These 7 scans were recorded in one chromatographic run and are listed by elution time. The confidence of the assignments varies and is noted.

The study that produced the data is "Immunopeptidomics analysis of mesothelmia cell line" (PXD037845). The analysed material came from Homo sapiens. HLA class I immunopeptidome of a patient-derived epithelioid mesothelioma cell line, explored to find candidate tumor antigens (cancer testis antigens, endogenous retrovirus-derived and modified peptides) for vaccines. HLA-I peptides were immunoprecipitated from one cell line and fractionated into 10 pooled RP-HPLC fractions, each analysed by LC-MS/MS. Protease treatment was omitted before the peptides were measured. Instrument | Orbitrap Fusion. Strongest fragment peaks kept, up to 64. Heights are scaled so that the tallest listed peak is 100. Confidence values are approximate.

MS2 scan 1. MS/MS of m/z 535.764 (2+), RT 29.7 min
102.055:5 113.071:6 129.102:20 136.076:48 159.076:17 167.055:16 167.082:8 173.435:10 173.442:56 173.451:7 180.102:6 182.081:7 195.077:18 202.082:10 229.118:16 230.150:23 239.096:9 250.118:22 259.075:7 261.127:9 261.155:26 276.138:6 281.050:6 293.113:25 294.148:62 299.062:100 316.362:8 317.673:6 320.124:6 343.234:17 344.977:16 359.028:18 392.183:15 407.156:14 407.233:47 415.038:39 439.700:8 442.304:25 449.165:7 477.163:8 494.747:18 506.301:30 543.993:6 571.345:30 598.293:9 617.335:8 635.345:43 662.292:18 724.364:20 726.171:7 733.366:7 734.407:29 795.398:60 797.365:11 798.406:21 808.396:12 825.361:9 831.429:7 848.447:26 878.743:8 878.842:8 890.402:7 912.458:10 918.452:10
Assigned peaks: y2 +M(+15.99)K at 294.148, y3 +I at 407.233, y4 +V at 506.301, y5 +E at 635.345, y6 +Y at 798.406, y7 +N at 912.458, b2 +AS at 159.076, y1-H2O at 129.102, y2-CH4SO at 230.150, y2-H2O at 276.138, y3-CH4SO at 343.234, y4-CH4SO at 442.304, y5-CH4SO at 571.345, y5-H2O at 617.335, y6-CH4SO at 734.407, y7-CH4SO at 848.447, internal YEV at 392.183, internal NYE at 407.156, imm. E at 102.055, imm. Y at 136.076
Likeliest peptide: ASNYEVIM(+15.99)K, 0.99
Modifications: oxidation on M8 | Molecular formula: C46H75N11O16S | Monoisotopic mass: 1069.5114 Da | Explained intensity: 42% | Measured neutral mass: 1069.513 Da

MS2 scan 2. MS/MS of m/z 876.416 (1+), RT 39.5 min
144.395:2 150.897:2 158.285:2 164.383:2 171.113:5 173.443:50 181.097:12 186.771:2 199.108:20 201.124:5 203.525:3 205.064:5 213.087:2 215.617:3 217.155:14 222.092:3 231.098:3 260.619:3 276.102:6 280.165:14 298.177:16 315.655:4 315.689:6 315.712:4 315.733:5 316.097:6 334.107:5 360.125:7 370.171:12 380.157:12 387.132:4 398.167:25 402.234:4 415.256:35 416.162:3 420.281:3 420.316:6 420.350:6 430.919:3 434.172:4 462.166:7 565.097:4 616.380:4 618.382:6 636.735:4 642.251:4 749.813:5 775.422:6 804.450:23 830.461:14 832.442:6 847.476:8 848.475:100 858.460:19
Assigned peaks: y2 +VV at 217.155, y4 +PT at 415.256, b3 +GEM(+15.99) at 334.107, b5 +GA at 462.166, b5-CH4SO at 398.167, b7-H2O at 642.251, a5 at 434.172
Likeliest peptide: GEM(+15.99)GAPTVV, 0.80; alternatively something else, 0.20
Measured neutral mass: 875.409 Da

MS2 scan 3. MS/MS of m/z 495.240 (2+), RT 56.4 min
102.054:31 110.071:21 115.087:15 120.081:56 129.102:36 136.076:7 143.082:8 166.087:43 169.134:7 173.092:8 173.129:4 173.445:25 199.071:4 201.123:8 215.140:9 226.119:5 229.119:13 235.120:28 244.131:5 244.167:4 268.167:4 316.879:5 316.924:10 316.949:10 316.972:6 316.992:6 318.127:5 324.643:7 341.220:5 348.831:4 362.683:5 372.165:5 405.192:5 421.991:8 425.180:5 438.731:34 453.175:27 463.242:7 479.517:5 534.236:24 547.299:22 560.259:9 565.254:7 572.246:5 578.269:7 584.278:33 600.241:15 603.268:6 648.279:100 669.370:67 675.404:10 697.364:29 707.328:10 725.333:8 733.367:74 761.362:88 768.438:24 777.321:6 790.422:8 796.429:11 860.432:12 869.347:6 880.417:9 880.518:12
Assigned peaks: no assignments
Likeliest peptide: no peptide assigned
Measured neutral mass: 988.465 Da

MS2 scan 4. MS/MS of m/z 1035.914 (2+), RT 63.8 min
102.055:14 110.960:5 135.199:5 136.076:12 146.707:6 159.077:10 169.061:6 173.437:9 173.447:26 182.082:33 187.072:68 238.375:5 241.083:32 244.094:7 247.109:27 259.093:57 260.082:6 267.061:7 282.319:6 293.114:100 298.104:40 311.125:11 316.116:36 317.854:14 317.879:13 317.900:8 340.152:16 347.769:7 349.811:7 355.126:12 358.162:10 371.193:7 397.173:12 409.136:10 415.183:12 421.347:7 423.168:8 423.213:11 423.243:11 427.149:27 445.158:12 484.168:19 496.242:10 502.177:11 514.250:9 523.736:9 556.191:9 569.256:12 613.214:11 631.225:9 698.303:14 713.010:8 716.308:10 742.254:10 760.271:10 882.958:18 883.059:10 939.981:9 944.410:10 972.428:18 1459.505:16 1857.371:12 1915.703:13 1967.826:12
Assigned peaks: y1 +Y at 182.082, y2 +E at 311.125, b2 +EE at 259.093, b3 +V at 358.162, b4 +G at 415.183, b5 +V at 514.250, b7 +DS at 716.308, b9 +VE at 944.410, y2-H2O at 293.114, b2-H2O at 241.083, b3-H2O at 340.152, b4-H2O at 397.173, b5-H2O at 496.242, b7-H2O at 698.303, a1 at 102.055, internal GEG at 244.094, internal EGE-H2O at 298.104, internal EGE at 316.116, internal VGVD at 371.193, internal EGEE at 445.158, imm. Y at 136.076
Likeliest peptide: EEVGVDSVEGEGEEEGEEY, 0.90
Modifications: none | Molecular formula: C84H123N19O42 | Monoisotopic mass: 2069.8073 Da | Explained intensity: 46% | Measured neutral mass: 2069.813 Da

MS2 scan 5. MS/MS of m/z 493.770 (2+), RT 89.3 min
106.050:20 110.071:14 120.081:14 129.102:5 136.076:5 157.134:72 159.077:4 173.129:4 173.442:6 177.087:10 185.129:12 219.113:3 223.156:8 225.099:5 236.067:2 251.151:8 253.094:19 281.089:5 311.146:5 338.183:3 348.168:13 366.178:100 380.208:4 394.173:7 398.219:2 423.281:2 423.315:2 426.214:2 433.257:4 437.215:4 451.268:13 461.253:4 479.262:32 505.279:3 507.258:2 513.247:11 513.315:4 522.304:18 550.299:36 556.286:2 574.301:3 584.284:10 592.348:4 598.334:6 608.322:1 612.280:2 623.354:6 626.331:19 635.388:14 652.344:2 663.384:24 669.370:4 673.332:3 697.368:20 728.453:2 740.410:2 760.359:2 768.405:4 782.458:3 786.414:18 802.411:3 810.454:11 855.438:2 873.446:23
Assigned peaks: y1 +S at 106.050, y2 +A at 177.087, y5 +HIF at 574.301, y7 +ID at 802.411, b2 +AI at 185.129, b5 +IDH at 550.299, b6 +I at 663.384, b7 +F at 810.454, y2-H2O at 159.077, y5-H2O at 556.286, a2 at 157.134, a5 at 522.304, a6 at 635.388, a7 at 782.458, internal IDH at 366.178, internal HIF at 398.219, internal IIDH at 479.262, internal DHIF at 513.247, imm. H at 110.071, imm. F at 120.081
Likeliest peptide: AIIDHIFAS, 0.90
Modifications: none | Molecular formula: C46H71N11O13 | Monoisotopic mass: 985.5233 Da | Explained intensity: 60% | Measured neutral mass: 985.525 Da

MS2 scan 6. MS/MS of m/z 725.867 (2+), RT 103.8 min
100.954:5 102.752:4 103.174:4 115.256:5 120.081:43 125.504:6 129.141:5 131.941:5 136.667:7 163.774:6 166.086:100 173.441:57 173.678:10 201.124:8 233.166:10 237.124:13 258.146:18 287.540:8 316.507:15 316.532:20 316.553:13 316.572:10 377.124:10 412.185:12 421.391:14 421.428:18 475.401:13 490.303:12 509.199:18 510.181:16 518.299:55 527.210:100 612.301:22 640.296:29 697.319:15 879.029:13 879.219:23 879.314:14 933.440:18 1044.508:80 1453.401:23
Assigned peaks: y1 +F at 166.086, y2 +A at 237.124, y9 at 933.440, b2 +KE at 258.146, b4 +FL at 518.299, b9 at 1044.508, a4 at 490.303, internal PEGQ at 412.185, internal PEGQD at 527.210, internal PEGQDI at 640.296, imm. F at 120.081
Likeliest peptide: KEFLPEGQDIGAF, 0.90
Modifications: none | Molecular formula: C67H99N15O21 | Monoisotopic mass: 1449.7140 Da | Explained intensity: 55% | Measured neutral mass: 1449.719 Da

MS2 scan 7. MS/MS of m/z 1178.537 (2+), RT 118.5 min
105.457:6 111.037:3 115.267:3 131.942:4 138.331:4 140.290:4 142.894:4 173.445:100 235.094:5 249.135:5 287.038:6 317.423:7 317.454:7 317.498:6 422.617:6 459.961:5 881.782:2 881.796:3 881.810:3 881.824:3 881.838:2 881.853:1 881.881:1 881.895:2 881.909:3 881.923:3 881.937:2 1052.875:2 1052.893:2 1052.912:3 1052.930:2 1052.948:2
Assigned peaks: no assignments
Likeliest peptide: none found
Measured neutral mass: 2355.059 Da